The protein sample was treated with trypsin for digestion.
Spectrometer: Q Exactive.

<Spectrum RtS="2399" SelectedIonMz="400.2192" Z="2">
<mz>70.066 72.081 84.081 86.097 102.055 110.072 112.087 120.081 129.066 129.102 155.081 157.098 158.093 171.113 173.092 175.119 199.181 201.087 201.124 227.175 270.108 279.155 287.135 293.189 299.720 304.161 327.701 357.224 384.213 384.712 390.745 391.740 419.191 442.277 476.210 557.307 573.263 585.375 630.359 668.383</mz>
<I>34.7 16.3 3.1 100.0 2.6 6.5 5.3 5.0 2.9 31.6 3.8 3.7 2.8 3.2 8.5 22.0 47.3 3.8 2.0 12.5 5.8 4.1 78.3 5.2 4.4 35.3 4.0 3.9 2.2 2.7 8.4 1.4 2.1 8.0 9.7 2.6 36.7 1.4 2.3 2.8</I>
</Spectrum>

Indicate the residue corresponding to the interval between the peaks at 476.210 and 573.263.
For a gap of 97.053, the match is proline (P), with residue mass 97.053.

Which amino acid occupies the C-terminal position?
Arginine, R.

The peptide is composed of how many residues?
It has 7 residues.

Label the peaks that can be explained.
175.12: y1, 304.16: y2, 419.19: y3, 476.21: y4, 573.26: y5, 287.14: y5^2+, 227.18: b2, 158.09: y1-NH3, 199.18: a2, 155.08: int(PG), 270.11: int(PGD), 70.07: imm(P), 86.10: imm(L/I), 102.06: imm(E), 112.09: imm(R-NH3)

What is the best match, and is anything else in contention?
- ILPGDER | 95%

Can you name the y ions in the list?
y1, y2, y3, y4 and y5.

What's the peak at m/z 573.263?
m/z 573.263 is assigned as y5, that is, the last 5 residues (PGDER), charge 1+.

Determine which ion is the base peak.
Ion: imm(L/I). m/z: 86.097. Corresponds to the immonium ion of leucine or isoleucine.